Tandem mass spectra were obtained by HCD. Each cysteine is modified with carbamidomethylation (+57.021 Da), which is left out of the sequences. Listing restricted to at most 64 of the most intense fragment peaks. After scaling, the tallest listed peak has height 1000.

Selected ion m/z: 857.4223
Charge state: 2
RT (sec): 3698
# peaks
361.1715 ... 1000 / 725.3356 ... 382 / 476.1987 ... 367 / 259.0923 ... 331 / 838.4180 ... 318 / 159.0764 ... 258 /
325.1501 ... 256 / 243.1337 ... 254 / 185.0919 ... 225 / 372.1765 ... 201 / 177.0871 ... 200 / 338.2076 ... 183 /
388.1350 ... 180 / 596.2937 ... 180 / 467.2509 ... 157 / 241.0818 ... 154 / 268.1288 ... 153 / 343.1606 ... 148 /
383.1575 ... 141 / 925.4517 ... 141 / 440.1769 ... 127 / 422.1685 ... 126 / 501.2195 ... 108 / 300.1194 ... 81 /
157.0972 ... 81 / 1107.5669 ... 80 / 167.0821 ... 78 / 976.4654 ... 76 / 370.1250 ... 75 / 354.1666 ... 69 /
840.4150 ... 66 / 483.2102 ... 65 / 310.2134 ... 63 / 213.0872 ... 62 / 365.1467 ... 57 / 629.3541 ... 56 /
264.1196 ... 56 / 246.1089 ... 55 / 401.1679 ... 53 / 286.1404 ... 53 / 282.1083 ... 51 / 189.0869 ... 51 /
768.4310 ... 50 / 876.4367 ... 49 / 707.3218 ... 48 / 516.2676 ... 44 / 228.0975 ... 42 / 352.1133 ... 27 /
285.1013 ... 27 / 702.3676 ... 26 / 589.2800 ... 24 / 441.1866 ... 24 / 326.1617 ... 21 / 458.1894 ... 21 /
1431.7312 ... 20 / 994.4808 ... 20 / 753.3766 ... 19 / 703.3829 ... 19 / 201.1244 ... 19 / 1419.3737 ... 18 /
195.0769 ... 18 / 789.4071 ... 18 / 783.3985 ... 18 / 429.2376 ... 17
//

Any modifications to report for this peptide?
Yes, cyclisation to pyroglutamate on the N-terminus.

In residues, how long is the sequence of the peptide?
Peptide length = 16 residues.

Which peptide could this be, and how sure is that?
[Gln->pyro-Glu]-QLLEEELSSLLDPSTG, probability 0.99

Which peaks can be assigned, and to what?
177.0871 y2 +TG
264.1196 y3 +S
361.1715 y4 +P
476.1987 y5 +D
589.2800 y6 +L
702.3676 y7 +L
789.4071 y8 +S
876.4367 y9 +S
338.2076 b3 +[Gln->pyro-Glu]-QLL
467.2509 b4 +E
596.2937 b5 +E
725.3356 b6 +E
838.4180 b7 +L
925.4517 b8 +S
159.0764 y2-H2O
246.1089 y3-H2O
343.1606 y4-H2O
458.1894 y5-H2O
707.3218 b6-H2O
994.4808 b9-H2O
1107.5669 b10-H2O
310.2134 a3
157.0972 int(PS-CO)
167.0821 int(PS-H2O)
185.0919 int(PS)
189.0869 int(ST)
201.1244 int(LS)
213.0872 int(DP)
241.0818 int(EE-H2O)
243.1337 int(LE)
259.0923 int(EE)
268.1288 int(PST-H2O)
282.1083 int(DPS-H2O)
286.1404 int(PST)
300.1194 int(DPS)
354.1666 int(LEE-H2O)
370.1250 int(EEE-H2O)
372.1765 int(LEE)
388.1350 int(EEE)
401.1679 int(DPST)
429.2376 int(SLLD)
501.2195 int(LEEE)

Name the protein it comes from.
Protocadherin-12 (PCDH12, Q9NPG4), residues 1029 to 1044.